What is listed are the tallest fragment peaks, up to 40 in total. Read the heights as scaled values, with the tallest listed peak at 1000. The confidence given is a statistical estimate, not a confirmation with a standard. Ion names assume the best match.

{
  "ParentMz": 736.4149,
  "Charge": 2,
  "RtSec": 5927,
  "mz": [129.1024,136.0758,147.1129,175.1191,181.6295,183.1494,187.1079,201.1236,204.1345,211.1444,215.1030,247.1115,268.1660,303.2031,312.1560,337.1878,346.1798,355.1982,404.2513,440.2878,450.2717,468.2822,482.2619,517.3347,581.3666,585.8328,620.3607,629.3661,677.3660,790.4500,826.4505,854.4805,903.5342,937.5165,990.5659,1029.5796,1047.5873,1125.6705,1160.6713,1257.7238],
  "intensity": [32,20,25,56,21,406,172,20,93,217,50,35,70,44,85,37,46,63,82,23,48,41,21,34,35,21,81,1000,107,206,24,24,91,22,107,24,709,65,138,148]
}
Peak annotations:
y1 +K	147.1129
y2 +G	204.1345
y3 +V	303.2031
y4 +T	404.2513
y5 +I	517.3347
y6 +C[Carbamidomethyl]	677.3660
y7 +I	790.4500
y8 +I	903.5342
y9 +S	990.5659
y10 +G	1047.5873
y11 +I	1160.6713
y12 +P	1257.7238
y12 2+	629.3661
b2 +DV	215.1030
b3 +P	312.1560
b5 +IG	482.2619
y1-H2O	129.1024
y10-H2O	1029.5796
y12-H2O 2+	620.3607
a2	187.1079
int PI-CO	183.1494
int SI	201.1236
int PI	211.1444
int PIG	268.1660
int PIGS	355.1982
int PIGSI	468.2822
int PIGSII	581.3666
Candidate: DVPIGSIIC[Carbamidomethyl]ITVGK
Certainty: very strong, 99%
Elemental formula: C65H114N16O20S
Cleavages seen: 12 of 13
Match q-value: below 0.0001
Species: Cricetulus griseus
Order not fixed by the main ion series: D1-V2

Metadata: Source organism: Cricetulus griseus. Recorded for this sample: strain: CHO-K1GS (non-antibody producing); material: cell pellet; medium: CD FortiCHO with 4 mM L-glutamine; treatment: cycloheximide before harvest; dose: 100 µg/ml for 5 min; time: 96 h (exponential phase). Digested with trypsin. The instrument in this experiment was Orbitrap Eclipse; ions were fragmented by HCD.